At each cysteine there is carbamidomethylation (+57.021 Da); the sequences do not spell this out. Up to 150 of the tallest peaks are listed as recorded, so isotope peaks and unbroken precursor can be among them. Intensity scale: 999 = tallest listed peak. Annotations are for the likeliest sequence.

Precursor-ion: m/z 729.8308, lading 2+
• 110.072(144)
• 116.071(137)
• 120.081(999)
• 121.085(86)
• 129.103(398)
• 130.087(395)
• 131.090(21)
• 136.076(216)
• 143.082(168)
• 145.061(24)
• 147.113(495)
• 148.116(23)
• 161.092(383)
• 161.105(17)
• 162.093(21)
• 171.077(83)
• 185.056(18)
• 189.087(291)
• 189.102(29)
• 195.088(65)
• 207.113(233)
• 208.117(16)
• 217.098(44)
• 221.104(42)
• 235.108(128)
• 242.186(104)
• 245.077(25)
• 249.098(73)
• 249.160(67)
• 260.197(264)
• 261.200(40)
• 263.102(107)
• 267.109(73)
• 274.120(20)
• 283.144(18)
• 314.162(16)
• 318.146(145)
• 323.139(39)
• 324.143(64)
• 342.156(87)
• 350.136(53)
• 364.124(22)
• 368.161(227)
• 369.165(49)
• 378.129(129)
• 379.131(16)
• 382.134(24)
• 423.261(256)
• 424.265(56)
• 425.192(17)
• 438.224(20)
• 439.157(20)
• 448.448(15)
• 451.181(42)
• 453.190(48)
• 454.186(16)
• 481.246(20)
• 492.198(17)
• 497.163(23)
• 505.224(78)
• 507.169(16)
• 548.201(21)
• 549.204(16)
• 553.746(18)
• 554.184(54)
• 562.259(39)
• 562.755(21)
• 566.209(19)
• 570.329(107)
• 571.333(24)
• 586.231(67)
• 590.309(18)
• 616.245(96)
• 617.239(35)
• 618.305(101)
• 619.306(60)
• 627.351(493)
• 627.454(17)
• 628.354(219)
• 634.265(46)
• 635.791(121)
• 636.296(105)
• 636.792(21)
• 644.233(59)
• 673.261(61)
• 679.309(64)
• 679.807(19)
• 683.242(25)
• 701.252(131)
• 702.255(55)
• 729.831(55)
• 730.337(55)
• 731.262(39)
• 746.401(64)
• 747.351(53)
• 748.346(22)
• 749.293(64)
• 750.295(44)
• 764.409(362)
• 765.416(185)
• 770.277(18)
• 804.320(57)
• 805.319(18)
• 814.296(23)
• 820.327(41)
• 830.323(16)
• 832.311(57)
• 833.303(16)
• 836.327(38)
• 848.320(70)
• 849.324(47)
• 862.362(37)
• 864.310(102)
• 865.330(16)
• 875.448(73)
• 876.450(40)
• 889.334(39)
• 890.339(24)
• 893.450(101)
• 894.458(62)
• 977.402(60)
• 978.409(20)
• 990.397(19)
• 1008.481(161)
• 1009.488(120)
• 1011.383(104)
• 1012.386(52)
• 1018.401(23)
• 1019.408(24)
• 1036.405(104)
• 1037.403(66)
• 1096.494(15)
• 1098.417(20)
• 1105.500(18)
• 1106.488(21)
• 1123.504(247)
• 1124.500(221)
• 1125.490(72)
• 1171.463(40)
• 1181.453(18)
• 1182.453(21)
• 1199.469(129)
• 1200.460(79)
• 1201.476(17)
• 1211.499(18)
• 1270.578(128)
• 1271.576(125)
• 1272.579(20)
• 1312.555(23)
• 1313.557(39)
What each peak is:
- 147.11: y1 +K
- 260.20: y2 +L
- 423.26: y3 +Y
- 570.33: y4 +F
- 627.35: y5 +G
- 764.41: y6 +H
- 893.45: y7 +E
- 1008.48: y8 +D
- 1123.50: y9 +D
- 562.26: y9(2+)
- 1270.58: y10 +F
- 635.79: y10(2+)
- 679.31: y11(2+) +S
- 189.09: b2 +TS
- 451.18: b4 +FD
- 566.21: b5 +D
- 832.31: b7 +EH
- 889.33: b8 +G
- 1036.41: b9 +F
- 1199.47: b10 +Y
- 1312.56: b11 +L
- 129.10: y1-H2O
- 130.09: y1-NH3
- 242.19: y2-H2O
- 875.45: y7-H2O
- 438.22: y7-H2O(2+)
- 1105.50: y9-H2O
- 1106.49: y9-NH3
- 553.75: y9-NH3(2+)
- 171.08: b2-H2O
- 318.15: b3-H2O
- 548.20: b5-H2O
- 814.30: b7-H2O
- 1018.40: b9-H2O
- 1181.45: b10-H2O
- 161.09: a2
- 804.32: a7
- 729.83: prec(2+)
- 195.09: int. HG
- 207.11: int. SF-CO
- 217.10: int. SF-H2O
- 235.11: int. SF
- 245.08: int. DE
- 249.10: int. EH-H2O
- 263.10: int. FD
- 267.11: int. EH
- 342.16: int. HGF
- 350.14: int. SFD
- 364.12: int. DEH-H2O
- 368.16: int. GFY
- 378.13: int. FDD
- 382.13: int. DEH
- 439.16: int. DEHG
- 481.25: int. GFYL
- 497.16: int. DDEH
- 505.22: int. HGFY
- 507.17: int. FDDE
- 110.07: H immonium
- 120.08: F immonium
- 136.08: Y immonium
- 121.09: F immonium+i
- 131.09: y1-NH3+i
- 148.12: y1+i
- 162.09: a2+i
- 208.12: int. SF-CO+i
- 261.20: y2+i
- 369.17: int. GFY+i
- 379.13: int. FDD+i
- 424.27: y3+i
- 571.33: y4+i
- 628.35: y5+i
- 636.30: y10(2+)+i
- 636.79: y10(2+)+2i
- 679.81: y11(2+)+i
- 730.34: prec(2+)+i
- 765.42: y6+i
- 805.32: a7+i
- 876.45: y7-H2O+i
- 890.34: b8+i
- 894.46: y7+i
- 1009.49: y8+i
- 1019.41: b9-H2O+i
- 1037.40: b9+i
- 1124.50: y9+i
- 1182.45: b10-H2O+i
- 1271.58: y10+i
- 1272.58: y10+2i
Best candidate: TSFDDEHGFYLK, high, 99%
Molecular formula: C67H91N15O22
Precursor error: +0.5 ppm
Explained intensity: 77%
From protein: Dual specificity tyrosine-phosphorylation-regulated kinase 4 (DYRK4, Q9NR20)
Residues: 83-94
Measured neutral mass: 1457.647 Da
Residues whose order the peaks leave open: none

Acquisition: The specimen is from Homo sapiens. The sample was digested using trypsin. Which fragmentation method? HCD.